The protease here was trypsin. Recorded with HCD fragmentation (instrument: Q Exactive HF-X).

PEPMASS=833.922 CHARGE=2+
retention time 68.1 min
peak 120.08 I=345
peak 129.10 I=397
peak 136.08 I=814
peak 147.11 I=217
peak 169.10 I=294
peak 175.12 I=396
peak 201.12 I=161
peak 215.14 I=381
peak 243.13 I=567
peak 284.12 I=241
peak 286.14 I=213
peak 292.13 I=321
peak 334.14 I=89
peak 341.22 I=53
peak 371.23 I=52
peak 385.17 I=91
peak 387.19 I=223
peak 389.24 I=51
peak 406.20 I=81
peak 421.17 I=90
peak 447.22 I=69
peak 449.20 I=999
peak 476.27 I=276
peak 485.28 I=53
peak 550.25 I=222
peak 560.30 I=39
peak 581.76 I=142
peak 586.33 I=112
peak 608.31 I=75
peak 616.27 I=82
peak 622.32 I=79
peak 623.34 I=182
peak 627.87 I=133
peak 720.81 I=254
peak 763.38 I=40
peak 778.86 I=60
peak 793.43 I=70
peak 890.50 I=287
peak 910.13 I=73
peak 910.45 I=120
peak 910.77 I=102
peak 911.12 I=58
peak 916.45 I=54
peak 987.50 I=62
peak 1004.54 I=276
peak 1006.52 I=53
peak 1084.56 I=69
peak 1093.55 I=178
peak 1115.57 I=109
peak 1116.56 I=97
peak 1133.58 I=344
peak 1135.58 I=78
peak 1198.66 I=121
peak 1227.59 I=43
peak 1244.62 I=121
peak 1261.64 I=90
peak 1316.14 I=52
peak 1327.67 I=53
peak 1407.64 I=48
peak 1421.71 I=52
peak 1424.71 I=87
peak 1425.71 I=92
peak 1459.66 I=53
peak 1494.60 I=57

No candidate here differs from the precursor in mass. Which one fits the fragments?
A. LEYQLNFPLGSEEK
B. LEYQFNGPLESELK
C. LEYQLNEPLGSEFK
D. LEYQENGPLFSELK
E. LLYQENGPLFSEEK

Answer: D, LEYQENGPLFSELK.

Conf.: 99%
Assigned peaks:
120.08	immonium F
129.10	y1-H2O
136.08	immonium Y
147.11	y1
215.14	a2
243.13	b2
292.13	YQ internal
371.23	y3-H2O
389.24	y3
421.17	EYQ internal
476.27	y4
622.32	y11-H2O++
623.34	y5
890.50	y8
1004.54	y9
1115.57	y10-H2O
1116.56	y10-NH3
1133.58	y10
1244.62	y11-NH3
1261.64	y11
1407.64	b12
1424.71	y12
1425.71	y12 M+1